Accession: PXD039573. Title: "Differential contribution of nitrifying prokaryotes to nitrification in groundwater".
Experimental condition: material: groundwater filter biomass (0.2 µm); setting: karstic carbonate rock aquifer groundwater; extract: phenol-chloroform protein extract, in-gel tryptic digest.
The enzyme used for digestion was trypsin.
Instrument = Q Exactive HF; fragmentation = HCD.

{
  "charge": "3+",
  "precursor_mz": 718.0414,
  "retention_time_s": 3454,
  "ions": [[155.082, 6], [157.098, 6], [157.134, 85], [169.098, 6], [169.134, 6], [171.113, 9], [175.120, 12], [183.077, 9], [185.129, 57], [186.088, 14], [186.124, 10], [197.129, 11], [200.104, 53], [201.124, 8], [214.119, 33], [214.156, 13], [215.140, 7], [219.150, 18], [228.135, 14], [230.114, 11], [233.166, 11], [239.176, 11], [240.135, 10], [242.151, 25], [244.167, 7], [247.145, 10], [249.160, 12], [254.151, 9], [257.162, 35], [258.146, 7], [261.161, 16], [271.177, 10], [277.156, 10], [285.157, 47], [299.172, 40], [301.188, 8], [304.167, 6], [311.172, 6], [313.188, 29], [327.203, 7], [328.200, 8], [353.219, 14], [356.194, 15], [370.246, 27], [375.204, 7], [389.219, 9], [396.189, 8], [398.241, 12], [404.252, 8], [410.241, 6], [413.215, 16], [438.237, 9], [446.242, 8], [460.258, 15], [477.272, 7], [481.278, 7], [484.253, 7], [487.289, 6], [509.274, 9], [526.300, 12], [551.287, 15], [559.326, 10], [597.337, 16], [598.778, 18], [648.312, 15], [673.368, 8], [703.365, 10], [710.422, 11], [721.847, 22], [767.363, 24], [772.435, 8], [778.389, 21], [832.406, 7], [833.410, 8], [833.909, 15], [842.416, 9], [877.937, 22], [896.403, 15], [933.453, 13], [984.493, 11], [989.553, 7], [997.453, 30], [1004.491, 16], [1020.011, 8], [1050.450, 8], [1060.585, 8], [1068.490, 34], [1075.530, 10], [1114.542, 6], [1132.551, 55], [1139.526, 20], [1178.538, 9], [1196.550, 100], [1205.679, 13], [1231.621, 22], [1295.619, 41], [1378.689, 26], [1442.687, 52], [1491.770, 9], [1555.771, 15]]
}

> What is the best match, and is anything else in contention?
LAGGVAQIFVGAATESEM[+15.9949]KEK (firm)

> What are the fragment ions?
404.252  y3
551.287  y4
767.363  y6
896.403  y7
997.453  y8
1068.490  y9
1139.526  y10
1196.550  y11
598.778  y11++
1295.619  y12
648.312  y12++
1442.687  y13
721.847  y13++
1555.771  y14
778.389  y14++
842.416  y15++
877.937  y16++
984.493  y19++
1020.011  y20++
185.129  b2
242.151  b3
299.172  b4
398.241  b5
597.337  b7
710.422  b8
258.146  y2-H2O
487.289  y4-CH4SO
703.365  y6-CH4SO
832.406  y7-CH4SO
933.453  y8-CH4SO
1004.491  y9-CH4SO
1075.530  y10-CH4SO
1132.551  y11-CH4SO
1178.538  y11-H2O
1231.621  y12-CH4SO
1378.689  y13-CH4SO
1491.770  y14-CH4SO
833.410  y15-H2O++
833.909  y15-NH3++
157.134  a2
214.156  a3
271.177  a4
370.246  a5
157.098  internal GV
171.113  internal VA
186.088  internal AGG
200.104  internal AQ
214.119  internal GGV
219.150  internal FV-CO
228.135  internal GVA
233.166  internal IF-CO
247.145  internal FV
261.161  internal IF
285.157  internal AGGV
304.167  internal FVG
313.188  internal AQI
356.194  internal GVAQ
375.204  internal FVGA
389.219  internal QIF
460.258  internal AQIF